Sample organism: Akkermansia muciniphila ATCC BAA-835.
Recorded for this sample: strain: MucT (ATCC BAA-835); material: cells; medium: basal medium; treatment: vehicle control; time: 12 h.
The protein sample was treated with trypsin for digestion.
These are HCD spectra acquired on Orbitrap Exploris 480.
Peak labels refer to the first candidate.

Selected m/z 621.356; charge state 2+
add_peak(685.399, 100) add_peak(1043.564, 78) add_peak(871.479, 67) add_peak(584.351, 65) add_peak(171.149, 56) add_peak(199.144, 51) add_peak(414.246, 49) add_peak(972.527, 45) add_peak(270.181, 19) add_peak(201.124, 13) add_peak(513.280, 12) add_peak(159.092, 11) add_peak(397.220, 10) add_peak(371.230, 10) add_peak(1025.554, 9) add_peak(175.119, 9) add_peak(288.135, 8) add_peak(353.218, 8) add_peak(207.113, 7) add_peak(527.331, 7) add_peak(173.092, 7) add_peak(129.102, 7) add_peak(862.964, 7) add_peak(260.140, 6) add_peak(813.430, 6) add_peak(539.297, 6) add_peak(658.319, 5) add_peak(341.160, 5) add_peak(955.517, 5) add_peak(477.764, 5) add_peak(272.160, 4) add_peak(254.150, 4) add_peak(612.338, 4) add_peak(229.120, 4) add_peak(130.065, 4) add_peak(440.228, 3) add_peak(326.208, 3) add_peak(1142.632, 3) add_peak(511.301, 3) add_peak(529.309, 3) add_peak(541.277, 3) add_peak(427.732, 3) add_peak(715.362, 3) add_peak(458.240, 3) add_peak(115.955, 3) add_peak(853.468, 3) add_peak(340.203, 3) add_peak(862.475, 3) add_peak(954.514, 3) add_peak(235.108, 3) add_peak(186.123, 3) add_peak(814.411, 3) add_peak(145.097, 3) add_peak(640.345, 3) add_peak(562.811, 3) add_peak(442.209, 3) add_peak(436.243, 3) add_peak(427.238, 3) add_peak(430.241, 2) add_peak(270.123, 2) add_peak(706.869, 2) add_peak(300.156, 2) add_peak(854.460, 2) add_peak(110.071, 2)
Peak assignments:
* 175.119 = y1 +R
* 414.246 = y4 +PAA
* 527.331 = y5 +I
* 584.351 = y6 +G
* 685.399 = y7 +T
* 871.479 = y8 +W
* 436.243 = y8(2+)
* 972.527 = y9 +T
* 1043.564 = y10 +A
* 1142.632 = y11 +V
* 199.144 = b2 +VV
* 270.181 = b3 +A
* 371.230 = b4 +T
* 397.220 = y4-NH3
* 853.468 = y8-H2O
* 854.460 = y8-NH3
* 427.238 = y8-H2O(2+)
* 427.732 = y8-NH3(2+)
* 954.514 = y9-H2O
* 477.764 = y9-H2O(2+)
* 1025.554 = y10-H2O
* 513.280 = y10-H2O(2+)
* 562.811 = y11-H2O(2+)
* 353.218 = b4-H2O
* 539.297 = b5-H2O
* 640.345 = b6-H2O
* 171.149 = a2
* 145.097 = int. AT-CO
* 173.092 = int. AT
* 254.150 = int. VAT-H2O
* 260.140 = int. TW-CO
* 270.123 = int. TW-H2O
* 272.160 = int. VAT
* 288.135 = int. TW
* 458.240 = int. VATW
* 159.092 = W immonium
Putative IDs:
1) VVATWTGIPAAR: firm
Chemical formula: C57H92N16O15 | Explained intensity: 85% | Bonds covered: 9 of 11 | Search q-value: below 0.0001 | Residues whose order the peaks leave open: P9-A11